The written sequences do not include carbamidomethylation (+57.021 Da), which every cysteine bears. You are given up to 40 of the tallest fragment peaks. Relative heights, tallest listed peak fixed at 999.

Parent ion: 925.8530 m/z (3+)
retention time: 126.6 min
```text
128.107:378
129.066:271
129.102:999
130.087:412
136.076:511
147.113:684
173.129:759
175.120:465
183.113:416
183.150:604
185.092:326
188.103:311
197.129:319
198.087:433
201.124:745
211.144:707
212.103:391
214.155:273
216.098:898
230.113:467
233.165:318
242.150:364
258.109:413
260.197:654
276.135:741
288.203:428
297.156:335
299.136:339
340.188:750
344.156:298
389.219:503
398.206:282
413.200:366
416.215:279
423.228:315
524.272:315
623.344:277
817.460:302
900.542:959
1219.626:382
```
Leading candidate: VTNTQIFQLQFHTGFIPLETTVLK (prob. 60%)
Identified fragments:
```text
128.107:378 n/a
129.066:271 n/a
129.102:999 y1-18
130.087:412 y1-17
136.076:511 n/a
147.113:684 y1
173.129:759 a2
175.120:465 n/a
183.113:416 b2-18
183.150:604 n/a
185.092:326 n/a
188.103:311 n/a
197.129:319 n/a
198.087:433 n/a
201.124:745 b2
211.144:707 n/a
212.103:391 n/a
214.155:273 n/a
216.098:898 n/a
230.113:467 n/a
233.165:318 n/a
242.150:364 n/a
258.109:413 n/a
260.197:654 y2
276.135:741 n/a
288.203:428 n/a
297.156:335 b3-18
299.136:339 n/a
340.188:750 PLE internal
344.156:298 NTQ internal
389.219:503 QIF internal
398.206:282 b4-18
413.200:366 n/a
416.215:279 b4
423.228:315 n/a
524.272:315 n/a
623.344:277 n/a
817.460:302 n/a
900.542:959 y8
1219.626:382 n/a
```

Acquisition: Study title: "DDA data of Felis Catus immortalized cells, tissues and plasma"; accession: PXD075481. Species sampled: Felis catus. Resource study building a PeptideAtlas of the domestic cat proteome from immortalized feline cell lines, several tissues and serum using DDA proteomics. Tissues come from a single healthy cat, acquired as technical replicate runs; the aim is identification coverage, not comparison between groups. Tissue homogenized in 8 M urea, reduced (TCEP), alkylated (iodoacetamide), trypsin digested, C18 cleaned; nanoLC DDA on Q Exactive HF, mostly 4 h gradients, three replicate runs per tissue. The sample: material: brain tissue; health: healthy. The sample was digested using trypsin. Fragmentation was carried out by HCD, with Q Exactive HF as the instrument.